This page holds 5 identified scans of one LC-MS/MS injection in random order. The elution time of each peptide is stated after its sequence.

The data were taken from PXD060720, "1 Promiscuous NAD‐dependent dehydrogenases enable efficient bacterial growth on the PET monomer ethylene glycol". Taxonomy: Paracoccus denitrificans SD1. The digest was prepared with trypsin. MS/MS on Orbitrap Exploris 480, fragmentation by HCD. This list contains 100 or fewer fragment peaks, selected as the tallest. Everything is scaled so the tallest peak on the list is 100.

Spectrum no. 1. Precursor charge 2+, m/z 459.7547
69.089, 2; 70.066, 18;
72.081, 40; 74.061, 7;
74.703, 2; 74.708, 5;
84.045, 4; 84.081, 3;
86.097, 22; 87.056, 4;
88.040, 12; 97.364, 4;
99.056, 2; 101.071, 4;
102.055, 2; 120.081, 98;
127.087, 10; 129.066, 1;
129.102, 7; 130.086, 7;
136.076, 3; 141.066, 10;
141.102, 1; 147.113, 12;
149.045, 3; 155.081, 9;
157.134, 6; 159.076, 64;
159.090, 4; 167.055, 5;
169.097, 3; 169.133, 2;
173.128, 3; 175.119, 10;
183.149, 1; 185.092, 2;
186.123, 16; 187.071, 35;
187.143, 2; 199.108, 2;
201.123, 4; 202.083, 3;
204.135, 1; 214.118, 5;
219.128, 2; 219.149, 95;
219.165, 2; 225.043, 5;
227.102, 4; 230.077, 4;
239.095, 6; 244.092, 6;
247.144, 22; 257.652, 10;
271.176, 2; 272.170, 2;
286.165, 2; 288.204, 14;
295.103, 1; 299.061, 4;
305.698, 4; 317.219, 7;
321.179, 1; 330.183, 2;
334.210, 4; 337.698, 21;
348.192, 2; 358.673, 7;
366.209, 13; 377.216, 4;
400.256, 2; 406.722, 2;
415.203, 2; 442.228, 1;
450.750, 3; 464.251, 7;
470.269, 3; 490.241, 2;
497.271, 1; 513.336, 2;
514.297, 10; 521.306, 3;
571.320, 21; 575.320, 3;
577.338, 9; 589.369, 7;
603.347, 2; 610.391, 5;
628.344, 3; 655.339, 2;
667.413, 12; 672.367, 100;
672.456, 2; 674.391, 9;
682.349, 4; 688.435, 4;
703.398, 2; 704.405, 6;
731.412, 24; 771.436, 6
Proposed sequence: FVTGPELR
Estimated probability: 99%
Peaks accounted for:
- y1 +R, 175.119
- y2 +L, 288.204
- y4 +PE, 514.297
- y4^2, 257.652
- y5 +G, 571.320
- y5^2, 286.165
- y6 +T, 672.367
- y7 +V, 771.436
- b2 +FV, 247.144
- b3 +T, 348.192
- y2-17, 271.176
- y4-17, 497.271
- y6-17, 655.339
- y7-18^2, 377.216
- b3-18, 330.183
- a2, 219.149
- parent-18^2, 450.750
- GP-28 internal, 127.087
- TG-18 internal, 141.066
- GP internal, 155.081
- TG internal, 159.076
- VT-28 internal, 173.128
- PE-28 internal, 199.108
- VT internal, 201.123
- PE internal, 227.102
- immonium P, 70.066
- immonium V, 72.081
- immonium T, 74.061
- immonium E-18, 84.045
- immonium L/I, 86.097
- immonium E, 102.055
- immonium F, 120.081
Further peaks fit a co-eluting peptide: DAGPLM(+15.99)GLK, 2+, precursor 459.24. Ions: y1 147.113, b2 187.071, b3 244.092, y3 317.219, y4 464.251, y5 577.338, y6 674.391, y7 731.412
Recorded at 35.5 min

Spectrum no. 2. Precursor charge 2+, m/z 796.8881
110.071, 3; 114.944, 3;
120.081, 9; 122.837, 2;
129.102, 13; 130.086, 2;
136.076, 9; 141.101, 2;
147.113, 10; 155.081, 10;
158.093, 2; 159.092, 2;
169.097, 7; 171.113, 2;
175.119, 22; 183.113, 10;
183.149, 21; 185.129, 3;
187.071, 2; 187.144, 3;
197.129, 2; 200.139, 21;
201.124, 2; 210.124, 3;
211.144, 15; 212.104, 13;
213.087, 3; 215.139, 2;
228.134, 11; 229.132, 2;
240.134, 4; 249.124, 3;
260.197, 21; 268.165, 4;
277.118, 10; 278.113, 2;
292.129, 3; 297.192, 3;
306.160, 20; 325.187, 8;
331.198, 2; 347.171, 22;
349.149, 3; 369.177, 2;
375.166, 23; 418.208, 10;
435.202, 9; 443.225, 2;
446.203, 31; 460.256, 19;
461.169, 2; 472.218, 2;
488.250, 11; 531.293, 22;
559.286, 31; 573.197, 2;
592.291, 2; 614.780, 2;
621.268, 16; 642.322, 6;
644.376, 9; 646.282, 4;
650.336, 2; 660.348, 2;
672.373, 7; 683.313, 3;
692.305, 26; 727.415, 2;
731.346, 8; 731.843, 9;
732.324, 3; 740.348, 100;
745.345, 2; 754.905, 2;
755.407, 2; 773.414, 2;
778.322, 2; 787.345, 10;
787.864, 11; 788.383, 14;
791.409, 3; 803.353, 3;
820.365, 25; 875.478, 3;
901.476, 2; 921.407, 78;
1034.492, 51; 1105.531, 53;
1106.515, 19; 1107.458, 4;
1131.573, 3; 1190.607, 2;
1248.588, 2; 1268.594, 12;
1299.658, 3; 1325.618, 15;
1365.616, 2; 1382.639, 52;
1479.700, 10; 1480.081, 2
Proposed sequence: LPGGYALTQAGEEMR
Estimated probability: 99%
Peaks accounted for:
- y1 +R, 175.119
- y2 +M, 306.160
- y3 +E, 435.202
- y5 +GE, 621.268
- y6 +A, 692.305
- y7 +Q, 820.365
- y8 +T, 921.407
- y9 +L, 1034.492
- y10 +A, 1105.531
- y11 +Y, 1268.594
- y12 +G, 1325.618
- y13 +G, 1382.639
- y14 +P, 1479.700
- y14^2, 740.348
- b2 +LP, 211.144
- b3 +G, 268.165
- b4 +G, 325.187
- b5 +Y, 488.250
- b6 +A, 559.286
- b7 +L, 672.373
- b8 +T, 773.414
- b9 +Q, 901.476
- y1-17, 158.093
- y13-17, 1365.616
- y13-17^2, 683.313
- y14-18^2, 731.346
- y14-17^2, 731.843
- b8-18, 755.407
- a2, 183.149
- a4, 297.192
- a5, 460.256
- a6, 531.293
- a7, 644.376
- parent-17^2, 788.383
- PG internal, 155.081
- AL internal, 185.129
- GE internal, 187.071
- LT-28 internal, 187.144
- LT-18 internal, 197.129
- PGG internal, 212.104
- LT internal, 215.139
- GGY internal, 278.113
- GYA internal, 292.129
- GGYA internal, 349.149
- PGGY internal, 375.166
- PGGYA internal, 446.203
- immonium Y, 136.076
Recorded at 55.0 min

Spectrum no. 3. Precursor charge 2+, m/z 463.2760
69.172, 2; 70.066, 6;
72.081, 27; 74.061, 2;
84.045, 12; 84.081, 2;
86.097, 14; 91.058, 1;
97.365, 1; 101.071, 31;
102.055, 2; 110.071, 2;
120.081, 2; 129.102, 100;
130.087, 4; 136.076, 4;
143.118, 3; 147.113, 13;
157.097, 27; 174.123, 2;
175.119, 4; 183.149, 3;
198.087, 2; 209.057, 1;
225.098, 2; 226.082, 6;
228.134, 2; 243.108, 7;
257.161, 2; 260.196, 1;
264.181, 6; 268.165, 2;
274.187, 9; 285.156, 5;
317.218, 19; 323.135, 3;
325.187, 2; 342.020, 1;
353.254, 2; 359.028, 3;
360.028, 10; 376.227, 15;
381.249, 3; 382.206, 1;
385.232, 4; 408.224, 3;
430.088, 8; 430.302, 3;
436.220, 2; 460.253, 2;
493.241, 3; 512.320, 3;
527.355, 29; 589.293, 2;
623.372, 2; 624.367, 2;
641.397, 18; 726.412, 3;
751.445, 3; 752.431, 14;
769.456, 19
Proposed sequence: GVQNPIGLK
Estimated probability: 99%
Peaks accounted for:
- y1 +K, 147.113
- y2 +L, 260.196
- y3 +G, 317.218
- y4 +I, 430.302
- y5 +P, 527.355
- y5^2, 264.181
- y6 +N, 641.397
- y7 +Q, 769.456
- y7^2, 385.232
- b2 +GV, 157.097
- b3 +Q, 285.156
- y1-17, 130.087
- y6-17, 624.367
- y7-17, 752.431
- a2, 129.102
- a3, 257.161
- VQ internal, 228.134
- QN internal, 243.108
- PIG internal, 268.165
- NPI internal, 325.187
- PIGL internal, 381.249
- NPIG internal, 382.206
- immonium P, 70.066
- immonium V, 72.081
- immonium Q-17, 84.045
- immonium K-17, 84.081
- immonium L/I, 86.097
- immonium Q, 101.071
Further peaks fit a co-eluting peptide: LREIVDAEADVR, 3+, precursor 462.58. Ions: y1 175.119, y2 274.187, y4 460.253, b4 512.320, y5 589.293, b6 726.412
Recorded at 34.9 min

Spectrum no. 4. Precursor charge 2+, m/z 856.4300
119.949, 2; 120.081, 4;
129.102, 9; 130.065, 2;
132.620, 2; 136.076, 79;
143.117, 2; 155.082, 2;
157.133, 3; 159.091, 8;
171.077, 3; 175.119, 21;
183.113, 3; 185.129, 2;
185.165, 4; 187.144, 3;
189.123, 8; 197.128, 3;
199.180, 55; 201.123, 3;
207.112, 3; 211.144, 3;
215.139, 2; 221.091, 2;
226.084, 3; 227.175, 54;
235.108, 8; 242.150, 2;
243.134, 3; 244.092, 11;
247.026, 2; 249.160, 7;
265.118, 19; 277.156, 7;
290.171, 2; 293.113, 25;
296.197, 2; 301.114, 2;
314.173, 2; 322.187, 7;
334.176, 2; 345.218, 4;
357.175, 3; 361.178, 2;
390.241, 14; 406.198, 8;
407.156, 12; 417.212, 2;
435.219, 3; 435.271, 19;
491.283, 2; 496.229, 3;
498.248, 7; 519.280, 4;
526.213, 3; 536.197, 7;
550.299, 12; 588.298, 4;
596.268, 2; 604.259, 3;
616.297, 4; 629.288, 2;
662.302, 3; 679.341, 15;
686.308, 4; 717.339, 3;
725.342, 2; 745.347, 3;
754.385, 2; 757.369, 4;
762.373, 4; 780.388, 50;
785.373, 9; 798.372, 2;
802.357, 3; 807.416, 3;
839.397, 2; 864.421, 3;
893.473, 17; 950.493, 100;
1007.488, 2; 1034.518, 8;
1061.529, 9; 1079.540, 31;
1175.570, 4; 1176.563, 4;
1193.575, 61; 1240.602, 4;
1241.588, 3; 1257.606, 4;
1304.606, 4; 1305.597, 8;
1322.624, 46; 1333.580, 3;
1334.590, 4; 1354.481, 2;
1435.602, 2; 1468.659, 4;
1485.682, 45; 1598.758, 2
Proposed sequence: LLYENEGLTEDLFR
Estimated probability: 99%
Peaks accounted for:
- y1 +R, 175.119
- y2 +F, 322.187
- y3 +L, 435.271
- y4 +D, 550.299
- y5 +E, 679.341
- y6 +T, 780.388
- y7 +L, 893.473
- y8 +G, 950.493
- y9 +E, 1079.540
- y10 +N, 1193.575
- y11 +E, 1322.624
- y12 +Y, 1485.682
- y13 +L, 1598.758
- b2 +LL, 227.175
- b3 +Y, 390.241
- b4 +E, 519.280
- b6 +NE, 762.373
- y9-18, 1061.529
- y10-18, 1175.570
- y10-17, 1176.563
- y11-18, 1304.606
- y11-17, 1305.597
- y12-17, 1468.659
- b5-17, 616.297
- b6-17, 745.347
- b7-17, 802.357
- a2, 199.180
- a4, 491.283
- LT-28 internal, 187.144
- LT-18 internal, 197.128
- LT internal, 215.139
- EN-18 internal, 226.084
- EN internal, 244.092
- LY-28 internal, 249.160
- YE-28 internal, 265.118
- LY internal, 277.156
- YE internal, 293.113
- NEG internal, 301.114
- LYE internal, 406.198
- YEN internal, 407.156
- YENE internal, 536.197
- immonium F, 120.081
- immonium Y, 136.076
Recorded at 82.9 min

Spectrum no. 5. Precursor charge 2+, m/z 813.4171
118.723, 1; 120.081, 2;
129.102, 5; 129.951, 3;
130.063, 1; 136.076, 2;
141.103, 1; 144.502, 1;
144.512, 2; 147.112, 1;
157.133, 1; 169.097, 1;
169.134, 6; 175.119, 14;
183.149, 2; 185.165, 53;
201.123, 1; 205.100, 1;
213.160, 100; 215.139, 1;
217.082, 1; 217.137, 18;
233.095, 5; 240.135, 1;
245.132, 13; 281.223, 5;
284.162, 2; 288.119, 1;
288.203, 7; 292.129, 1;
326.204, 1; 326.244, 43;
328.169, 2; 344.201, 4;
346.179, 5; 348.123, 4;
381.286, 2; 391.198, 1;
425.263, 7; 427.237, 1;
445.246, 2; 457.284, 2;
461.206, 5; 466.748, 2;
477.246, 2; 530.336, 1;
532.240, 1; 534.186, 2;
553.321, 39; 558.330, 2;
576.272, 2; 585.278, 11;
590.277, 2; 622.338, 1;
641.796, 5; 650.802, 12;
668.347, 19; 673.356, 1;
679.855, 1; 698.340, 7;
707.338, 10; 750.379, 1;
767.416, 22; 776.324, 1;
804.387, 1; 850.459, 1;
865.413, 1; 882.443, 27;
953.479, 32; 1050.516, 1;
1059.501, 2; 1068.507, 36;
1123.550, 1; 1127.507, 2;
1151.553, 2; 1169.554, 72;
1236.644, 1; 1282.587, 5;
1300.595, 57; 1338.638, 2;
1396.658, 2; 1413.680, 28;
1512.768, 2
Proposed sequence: IVIMTDADVDGAHIR
Estimated probability: 99%
Peaks accounted for:
- y1 +R, 175.119
- y2 +I, 288.203
- y3 +H, 425.263
- y5 +GA, 553.321
- y6 +D, 668.347
- y7 +V, 767.416
- y8 +D, 882.443
- y9 +A, 953.479
- y9^2, 477.246
- y10 +D, 1068.507
- y11 +T, 1169.554
- y11^2, 585.278
- y12 +M, 1300.595
- y12^2, 650.802
- y13 +I, 1413.680
- y13^2, 707.338
- b2 +IV, 213.160
- b3 +I, 326.244
- b4 +M, 457.284
- b5 +T, 558.330
- b6 +D, 673.356
- b13, 1338.638
- y8-17, 865.413
- y11-18, 1151.553
- y11-18^2, 576.272
- y12-18, 1282.587
- y12-18^2, 641.796
- y13-17, 1396.658
- y13-18^2, 698.340
- a2, 185.165
- a5, 530.336
- MT-28 internal, 205.100
- TD internal, 217.082
- IM-28 internal, 217.137
- MT internal, 233.095
- IM internal, 245.132
- TDA internal, 288.119
- IMT-18 internal, 328.169
- VIM internal, 344.201
- IMT internal, 346.179
- MTD internal, 348.123
- VIMT internal, 445.246
- IMTD internal, 461.206
Recorded at 51.4 min